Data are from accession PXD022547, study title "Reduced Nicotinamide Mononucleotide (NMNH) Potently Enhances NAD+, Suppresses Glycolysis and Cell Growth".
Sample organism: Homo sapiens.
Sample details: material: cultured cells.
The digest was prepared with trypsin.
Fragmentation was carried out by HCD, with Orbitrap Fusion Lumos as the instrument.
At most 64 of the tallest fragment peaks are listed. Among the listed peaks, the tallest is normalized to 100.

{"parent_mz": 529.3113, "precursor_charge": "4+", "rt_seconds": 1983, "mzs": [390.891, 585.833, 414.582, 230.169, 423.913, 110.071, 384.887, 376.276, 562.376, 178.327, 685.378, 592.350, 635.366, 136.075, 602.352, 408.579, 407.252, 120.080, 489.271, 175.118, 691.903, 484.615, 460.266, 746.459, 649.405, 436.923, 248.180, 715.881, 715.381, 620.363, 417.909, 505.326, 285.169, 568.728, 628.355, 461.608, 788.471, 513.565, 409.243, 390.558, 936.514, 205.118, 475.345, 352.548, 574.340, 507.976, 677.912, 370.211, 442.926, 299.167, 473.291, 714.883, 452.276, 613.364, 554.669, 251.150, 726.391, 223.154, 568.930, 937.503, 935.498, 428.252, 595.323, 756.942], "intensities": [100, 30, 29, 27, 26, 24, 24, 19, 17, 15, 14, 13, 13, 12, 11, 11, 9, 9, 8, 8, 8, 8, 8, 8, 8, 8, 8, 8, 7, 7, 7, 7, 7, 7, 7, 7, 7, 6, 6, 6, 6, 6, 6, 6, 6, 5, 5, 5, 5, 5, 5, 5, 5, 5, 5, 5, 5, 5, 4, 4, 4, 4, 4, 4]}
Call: (tmt)-C(cam)VLHEK(tmt)TPVSEK(tmt) (high)
Modified residues: a TMT 6/10/11-plex tag on the N-terminus, carbamidomethylation on C1, a TMT 6/10/11-plex tag on K6 and a TMT 6/10/11-plex tag on K12 | Formula: C85[13C]12H163N20[15N]3O26S | Calculated mass: 2113.2174 Da | Mass error: -0.6 ppm | Bond coverage: 8 of 11 | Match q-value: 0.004 | From protein: Albumin (ALB, P02769) | Taxon: Bos taurus | Specificity: one end was not made by the enzyme | Order taken from the database: C1-V2, E5-K6, P8-V9
Fragment annotation: 376.276 y1, 505.326 y2, 592.350 y3, 788.471 y5, 756.942 y9²⁺, 489.271 b2, 602.352 b3, 370.211 b4²⁺, 613.364 b6²⁺, 409.243 b6³⁺, 442.926 b7³⁺, 574.340 y3-H2O, 110.071 H immonium, 230.169 tag ion